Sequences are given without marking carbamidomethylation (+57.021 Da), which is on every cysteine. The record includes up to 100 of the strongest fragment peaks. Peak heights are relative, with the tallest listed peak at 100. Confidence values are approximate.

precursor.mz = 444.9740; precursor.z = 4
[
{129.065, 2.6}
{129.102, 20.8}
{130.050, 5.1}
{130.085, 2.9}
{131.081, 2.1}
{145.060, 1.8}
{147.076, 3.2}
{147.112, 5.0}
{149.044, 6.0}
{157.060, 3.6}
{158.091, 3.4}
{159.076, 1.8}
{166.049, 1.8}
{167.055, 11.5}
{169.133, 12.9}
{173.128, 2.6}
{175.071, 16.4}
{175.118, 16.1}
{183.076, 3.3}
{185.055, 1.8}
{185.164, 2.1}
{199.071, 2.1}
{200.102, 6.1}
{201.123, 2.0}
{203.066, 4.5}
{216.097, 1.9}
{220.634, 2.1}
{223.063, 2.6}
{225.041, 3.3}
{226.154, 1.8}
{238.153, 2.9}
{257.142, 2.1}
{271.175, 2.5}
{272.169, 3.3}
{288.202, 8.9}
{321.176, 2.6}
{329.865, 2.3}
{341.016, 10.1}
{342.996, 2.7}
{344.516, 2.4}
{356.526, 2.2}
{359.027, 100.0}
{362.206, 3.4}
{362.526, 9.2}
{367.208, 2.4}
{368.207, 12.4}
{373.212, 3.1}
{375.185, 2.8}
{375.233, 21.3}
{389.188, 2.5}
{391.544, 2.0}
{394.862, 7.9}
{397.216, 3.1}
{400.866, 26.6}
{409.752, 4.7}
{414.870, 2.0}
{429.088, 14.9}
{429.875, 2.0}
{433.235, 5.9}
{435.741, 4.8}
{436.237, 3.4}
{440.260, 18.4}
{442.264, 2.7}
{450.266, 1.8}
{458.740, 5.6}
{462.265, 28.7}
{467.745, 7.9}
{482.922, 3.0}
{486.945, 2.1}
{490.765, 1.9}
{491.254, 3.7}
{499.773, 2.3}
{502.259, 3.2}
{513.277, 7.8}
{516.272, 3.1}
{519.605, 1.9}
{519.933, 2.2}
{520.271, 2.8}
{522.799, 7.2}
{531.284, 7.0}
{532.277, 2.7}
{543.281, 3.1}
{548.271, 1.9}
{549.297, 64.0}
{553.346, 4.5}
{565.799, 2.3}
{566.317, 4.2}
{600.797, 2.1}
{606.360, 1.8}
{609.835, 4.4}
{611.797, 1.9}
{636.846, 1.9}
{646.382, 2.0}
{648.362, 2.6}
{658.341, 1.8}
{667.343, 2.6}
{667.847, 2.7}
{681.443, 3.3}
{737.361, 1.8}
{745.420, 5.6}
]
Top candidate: DSQHIRKS[Phospho]PVSSSLR (high)
Elemental formula: C70H122N25O27P
Calculated monoisotopic mass: 1775.8680 Da
Bond coverage: 11 of 14
From protein: A-kinase anchor protein 17B (Akap17b, A2A3V1)
Species: Mus musculus
Stretches of unproven order: D1-S2, H4-R6
Assigned peaks:
y1 175.118
y2 288.202
y3 375.233
y4 462.265
y5 549.297
y6 648.362
y7 745.420
y7++ 373.212
y12+++ 482.922
b2 203.066
b6 737.361
b7++ 433.235
y1-NH3 158.091
y2-NH3 271.175
y5-H2O 531.284
y11-H3PO4++ 606.360
b2-H2O 185.055
b8-H3PO4++ 467.745
b9-H3PO4++ 516.272
b10-H3PO4++ 565.799
a2 175.071
internal-SSSL 375.185

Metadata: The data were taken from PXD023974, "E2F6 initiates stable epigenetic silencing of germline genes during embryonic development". Derived from Mus musculus. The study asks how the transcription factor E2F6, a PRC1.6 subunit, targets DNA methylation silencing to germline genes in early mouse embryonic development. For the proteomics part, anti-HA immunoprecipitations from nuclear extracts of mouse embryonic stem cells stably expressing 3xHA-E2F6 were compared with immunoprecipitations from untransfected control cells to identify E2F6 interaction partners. The sample: strain: E14TG2a embryonic stem cells; material: nuclear extract; genotype: control (no tagged E2F6); treatment: anti-HA immunoprecipitation. Instrument used: Q Exactive Plus.